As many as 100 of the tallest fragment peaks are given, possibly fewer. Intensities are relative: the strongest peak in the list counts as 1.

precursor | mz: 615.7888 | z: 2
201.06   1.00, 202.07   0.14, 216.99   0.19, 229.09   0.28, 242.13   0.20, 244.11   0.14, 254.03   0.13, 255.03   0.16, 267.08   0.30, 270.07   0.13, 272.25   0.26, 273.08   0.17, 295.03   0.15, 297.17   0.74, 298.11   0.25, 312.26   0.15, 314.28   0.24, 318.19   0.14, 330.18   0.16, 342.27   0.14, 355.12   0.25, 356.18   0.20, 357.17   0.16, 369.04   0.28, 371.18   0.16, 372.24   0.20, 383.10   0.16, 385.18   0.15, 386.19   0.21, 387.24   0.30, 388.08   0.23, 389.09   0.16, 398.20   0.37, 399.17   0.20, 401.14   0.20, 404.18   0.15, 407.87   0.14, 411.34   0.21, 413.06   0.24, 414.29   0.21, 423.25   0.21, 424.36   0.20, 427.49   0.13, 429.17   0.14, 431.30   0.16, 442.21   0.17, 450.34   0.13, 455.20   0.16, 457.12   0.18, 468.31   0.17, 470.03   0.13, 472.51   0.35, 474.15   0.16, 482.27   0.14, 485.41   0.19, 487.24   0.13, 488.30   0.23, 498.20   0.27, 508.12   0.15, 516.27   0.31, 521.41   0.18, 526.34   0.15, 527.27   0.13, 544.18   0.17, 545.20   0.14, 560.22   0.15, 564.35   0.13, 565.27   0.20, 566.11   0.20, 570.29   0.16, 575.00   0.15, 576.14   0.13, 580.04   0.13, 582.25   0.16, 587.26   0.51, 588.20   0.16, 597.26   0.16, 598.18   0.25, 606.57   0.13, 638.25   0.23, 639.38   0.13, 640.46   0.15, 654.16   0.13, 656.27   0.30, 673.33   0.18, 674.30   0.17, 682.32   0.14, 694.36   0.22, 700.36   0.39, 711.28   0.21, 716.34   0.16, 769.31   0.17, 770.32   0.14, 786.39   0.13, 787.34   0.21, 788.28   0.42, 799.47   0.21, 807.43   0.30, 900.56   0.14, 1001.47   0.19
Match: SLAESEGLFFM
How sure: 0.65
Alternatives: none
Annotation: b2 at 201.06 | a3 at 244.11 | b3 at 272.25 | y2 at 297.17 | b4 at 401.14 | b5 at 488.30 | b7-H2O at 656.27 | b8 at 787.34

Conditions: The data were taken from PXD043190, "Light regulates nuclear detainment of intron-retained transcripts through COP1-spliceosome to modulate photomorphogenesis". Biological source: Arabidopsis thaliana. Sample details: genotype: DCS6 overexpression (YFP tag); treatment: immunoprecipitation bait DCS6 (YFP tag). Digestion enzyme: trypsin. Mass spectrometer: Orbitrap Fusion. Fragmentation method: HCD. Low-resolution MS/MS; allow 0.5 m/z on fragment masses.